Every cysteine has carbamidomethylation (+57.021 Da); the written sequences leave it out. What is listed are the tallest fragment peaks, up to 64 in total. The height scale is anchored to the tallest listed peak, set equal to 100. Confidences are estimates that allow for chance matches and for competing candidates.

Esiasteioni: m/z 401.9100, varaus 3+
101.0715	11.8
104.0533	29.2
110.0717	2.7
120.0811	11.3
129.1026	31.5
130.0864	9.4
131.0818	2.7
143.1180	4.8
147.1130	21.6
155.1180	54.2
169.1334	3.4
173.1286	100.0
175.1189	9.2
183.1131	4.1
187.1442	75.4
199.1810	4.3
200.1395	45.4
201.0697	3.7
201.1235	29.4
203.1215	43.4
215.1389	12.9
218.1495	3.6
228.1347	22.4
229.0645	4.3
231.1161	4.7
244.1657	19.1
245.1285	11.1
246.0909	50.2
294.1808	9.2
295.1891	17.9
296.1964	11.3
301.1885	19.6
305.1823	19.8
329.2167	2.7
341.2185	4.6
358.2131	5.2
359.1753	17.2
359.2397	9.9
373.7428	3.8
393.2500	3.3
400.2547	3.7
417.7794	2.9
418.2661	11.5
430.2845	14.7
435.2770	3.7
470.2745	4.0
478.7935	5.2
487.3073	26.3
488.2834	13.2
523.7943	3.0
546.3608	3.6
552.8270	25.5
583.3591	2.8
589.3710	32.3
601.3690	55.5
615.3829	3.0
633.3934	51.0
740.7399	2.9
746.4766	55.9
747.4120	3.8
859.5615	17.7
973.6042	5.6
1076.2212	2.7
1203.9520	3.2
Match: VMNLISKLSAK
Probability: 0.99
Competing matches: nothing close
Formula: C53H98N14O15S
Cleavages seen: 10 of 10
Measured neutral mass: 1202.708 Da
Identified fragments: 104.0533 imm(M); 129.1026 y(1)-H2O; 130.0864 y(1)-NH3; 147.1130 y(1); 200.1395 y(2)-H2O; 201.1235 y(2)-NH3; 203.1215 a(2); 218.1495 y(2); 231.1161 b(2); 305.1823 y(3); 329.2167 int. ISK; 341.2185 int. NLI; 359.1753 int. MNL; 373.7428 y(7)++; 400.2547 y(4)-H2O; 418.2661 y(4); 430.2845 y(8)++; 478.7935 y(9)-NH3++; 487.3073 y(9)++; 546.3608 y(5); 552.8270 y(10)++; 615.3829 y(6)-H2O; 633.3934 y(6); 746.4766 y(7); 859.5615 y(8); 973.6042 y(9)

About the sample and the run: The specimen is from Homo sapiens. The sample: strain: K562; material: cytoplasmic fraction; extract: total protein; method: nanoLC-MS/MS Q Exactive Plus, data-dependent; fraction: unfractionated. The proteins underwent trypsin digestion. The fragments were produced by HCD.